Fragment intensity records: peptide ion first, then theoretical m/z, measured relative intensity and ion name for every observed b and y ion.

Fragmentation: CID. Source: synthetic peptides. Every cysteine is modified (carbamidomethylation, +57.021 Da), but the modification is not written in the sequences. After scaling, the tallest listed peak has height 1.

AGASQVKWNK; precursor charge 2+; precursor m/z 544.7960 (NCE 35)
200.103 (0.110) b3
261.156 (0.310) y2
287.135 (0.160) b4
337.703 (0.020) y5++
401.732 (0.070) y6++
415.194 (0.190) b5
445.248 (1.000) y7++
447.235 (0.990) y3
471.743 (0.230) b9++
480.767 (0.830) y8++
509.277 (0.760) y9++
514.262 (0.460) b6
575.330 (0.720) y4
642.357 (0.190) b7
674.398 (0.640) y5
802.457 (0.260) y6
828.436 (0.310) b8
889.489 (0.290) y7
942.479 (0.440) b9
960.526 (0.240) y8
1017.548 (0.010) y9

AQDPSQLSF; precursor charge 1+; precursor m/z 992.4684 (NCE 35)
494.261 (0.020) y4
499.215 (0.010) b5
627.273 (0.180) b6
678.346 (0.450) y6
740.357 (1.000) b7
793.373 (0.220) y7
827.389 (0.590) b8

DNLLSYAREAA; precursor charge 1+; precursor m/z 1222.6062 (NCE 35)
680.336 (0.010) y6
767.368 (0.020) y7
880.452 (0.020) y8
933.479 (0.060) b8
993.536 (0.030) y9
1062.521 (0.060) b9
1107.579 (1.000) y10
1133.559 (0.050) b10

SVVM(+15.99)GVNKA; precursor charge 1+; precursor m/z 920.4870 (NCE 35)
286.176 (0.020) b3
332.193 (0.090) y3
431.261 (0.090) y4
433.212 (0.070) b4
488.283 (0.230) y5
490.233 (0.090) b5
589.301 (0.360) b6
635.318 (0.290) y6
703.344 (0.210) b7
734.387 (0.370) y7
831.439 (1.000) b8
833.455 (0.020) y8

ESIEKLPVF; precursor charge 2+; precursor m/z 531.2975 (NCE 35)
166.086 (0.786) y1
217.082 (0.048) b2
265.155 (0.095) y2
294.155 (0.095) b5++
330.166 (0.048) b3
362.207 (1.000) y3
399.224 (0.071) b7++
423.260 (0.262) y7++
448.758 (0.333) b8++
459.209 (0.071) b4
475.292 (0.333) y4
587.304 (0.071) b5
603.386 (0.643) y5
700.388 (0.310) b6
732.429 (0.452) y6
797.440 (0.024) b7
845.513 (0.167) y7
896.509 (0.643) b8

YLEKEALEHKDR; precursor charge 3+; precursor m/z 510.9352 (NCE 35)
175.119 (0.180) y1
277.155 (0.150) b2
278.154 (0.360) y4++
290.146 (0.080) y2
342.675 (0.030) y5++
399.217 (0.040) y6++
406.197 (0.030) b3
418.241 (0.210) y3
424.232 (0.010) b7++
434.735 (0.210) y7++
488.753 (0.050) b8++
499.257 (0.230) y8++
534.292 (0.020) b4
555.300 (0.270) y4
557.282 (0.110) b9++
563.304 (0.570) y9++
621.330 (0.090) b10++
627.826 (1.000) y10++
663.335 (0.060) b5
678.843 (0.380) b11++
684.342 (0.550) y5
734.372 (0.040) b6
797.426 (0.050) y6
847.456 (0.060) b7
868.464 (0.060) y7
976.499 (0.090) b8
997.506 (0.050) y8

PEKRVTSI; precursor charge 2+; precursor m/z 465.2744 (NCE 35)
219.134 (0.143) y2
227.103 (0.414) b2
320.182 (0.029) y3
352.227 (0.286) y6++
355.198 (0.043) b3
356.211 (0.286) b6++
399.727 (0.500) b7++
416.748 (0.157) y7++
419.250 (0.043) y4
511.299 (0.057) b4
575.351 (0.171) y5
610.367 (0.114) b5
703.446 (1.000) y6
711.415 (0.143) b6
798.447 (0.029) b7
832.489 (0.214) y7

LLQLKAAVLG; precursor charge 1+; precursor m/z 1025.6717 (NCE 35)
355.234 (0.030) b3
468.318 (0.030) b4
558.361 (0.010) y6
596.413 (0.080) b5
667.450 (0.070) b6
671.445 (0.010) y7
738.487 (0.140) b7
837.556 (0.730) b8
950.640 (1.000) b9

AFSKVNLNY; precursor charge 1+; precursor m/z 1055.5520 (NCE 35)
434.240 (0.090) b4
523.251 (0.010) y4
533.308 (0.440) b5
622.320 (0.060) y5
647.351 (0.270) b6
750.414 (0.170) y6
760.435 (1.000) b7
837.446 (0.280) y7
874.478 (0.600) b8
984.515 (0.020) y8

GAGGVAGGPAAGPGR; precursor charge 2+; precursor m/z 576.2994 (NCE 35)
243.109 (0.060) b4
329.193 (0.070) y3
342.177 (0.250) b5
386.215 (0.400) y4
405.714 (0.020) y10++
413.214 (0.250) b6
455.249 (0.030) y11++
457.252 (0.110) y5
470.236 (0.090) b7
483.759 (0.030) y12++
512.270 (0.140) y13++
527.257 (0.100) b8
528.289 (0.040) y6
625.342 (0.310) y7
682.363 (0.290) y8
695.347 (0.050) b10
739.385 (0.820) y9
766.384 (0.210) b11
810.422 (1.000) y10
823.406 (0.060) b12
909.490 (0.030) y11
977.480 (0.010) b14

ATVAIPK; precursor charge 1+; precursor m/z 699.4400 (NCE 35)
244.166 (0.550) y2
272.160 (0.150) b3
343.198 (1.000) b4
357.250 (0.180) y3
428.287 (0.400) y4
456.282 (0.630) b5
527.355 (0.040) y5
553.334 (0.030) b6

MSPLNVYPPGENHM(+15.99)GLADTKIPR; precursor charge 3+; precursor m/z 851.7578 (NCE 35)
543.260 (0.020) b5
559.305 (0.010) y10++
614.398 (0.060) y5
642.328 (0.110) b6
777.888 (0.030) y14++
805.391 (0.130) b7
826.415 (0.050) y15++
874.941 (1.000) y16++
877.405 (0.010) b16++
956.473 (0.870) y17++
970.568 (0.030) y9
1006.007 (0.160) y18++
1063.028 (0.190) y19++
1119.570 (0.020) y20++
1168.097 (0.050) y21++

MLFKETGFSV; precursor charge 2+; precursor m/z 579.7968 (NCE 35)
205.118 (0.220) y2
245.132 (0.290) b2
352.187 (0.030) y3
392.200 (0.110) b3
409.208 (0.060) y4
457.735 (0.050) y8++
477.741 (0.090) b8++
510.256 (0.060) y5
514.277 (0.050) y9++
520.295 (0.050) b4
521.257 (0.550) b9++
639.298 (0.030) y6
649.338 (0.060) b5
750.385 (0.220) b6
767.393 (0.210) y7
807.407 (0.060) b7
914.462 (1.000) y8
954.475 (0.520) b8
1027.546 (0.090) y9
1041.507 (0.090) b9